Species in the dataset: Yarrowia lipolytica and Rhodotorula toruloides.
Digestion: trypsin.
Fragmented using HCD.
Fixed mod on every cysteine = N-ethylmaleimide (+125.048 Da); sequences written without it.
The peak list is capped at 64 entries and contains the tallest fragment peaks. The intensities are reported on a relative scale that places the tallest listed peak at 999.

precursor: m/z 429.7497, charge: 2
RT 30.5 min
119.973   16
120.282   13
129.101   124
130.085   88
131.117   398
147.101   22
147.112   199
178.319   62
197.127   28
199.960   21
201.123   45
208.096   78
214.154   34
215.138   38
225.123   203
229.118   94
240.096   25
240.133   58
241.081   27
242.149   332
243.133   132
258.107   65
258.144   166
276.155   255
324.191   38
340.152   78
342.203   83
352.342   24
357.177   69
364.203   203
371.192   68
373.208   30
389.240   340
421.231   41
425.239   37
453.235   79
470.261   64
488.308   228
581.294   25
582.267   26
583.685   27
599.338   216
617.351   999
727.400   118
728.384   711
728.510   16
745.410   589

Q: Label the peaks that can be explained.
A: y1 +K = 147.11, y2 +E = 276.16, y3 +L = 389.24, y4 +V = 488.31, y5 +E = 617.35, y6 +Q = 745.41, y6^2 = 373.21, b2 +LQ = 242.15, b3 +E = 371.19, b4 +V = 470.26, y1-H2O = 129.10, y1-NH3 = 130.09, y2-H2O = 258.14, y5-H2O = 599.34, y6-H2O = 727.40, y6-NH3 = 728.38, y6-H2O^2 = 364.20, b2-NH3 = 225.12, b4-NH3 = 453.24, a2 = 214.15, int. EV-CO = 201.12, int. LE-CO = 215.14, int. EV = 229.12, int. QE-H2O = 240.10, int. LE = 243.13, int. QE = 258.11, int. EVL-H2O = 324.19, int. EVL = 342.20, int. QEV = 357.18

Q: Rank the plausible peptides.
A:
#1 LQEVLEK (prob. 85%)
#2 LQDLLEK (prob. 15%)

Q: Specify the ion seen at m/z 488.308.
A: The annotation at m/z 488.308 is y4, which stands for the last 4 residues (VLEK), charge 1+.

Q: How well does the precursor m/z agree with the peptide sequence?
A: With a calculated m/z of 429.7502, the error comes to -1.1 ppm.

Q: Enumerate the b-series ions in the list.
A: b2, b3 and b4.

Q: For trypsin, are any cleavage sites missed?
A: Zero.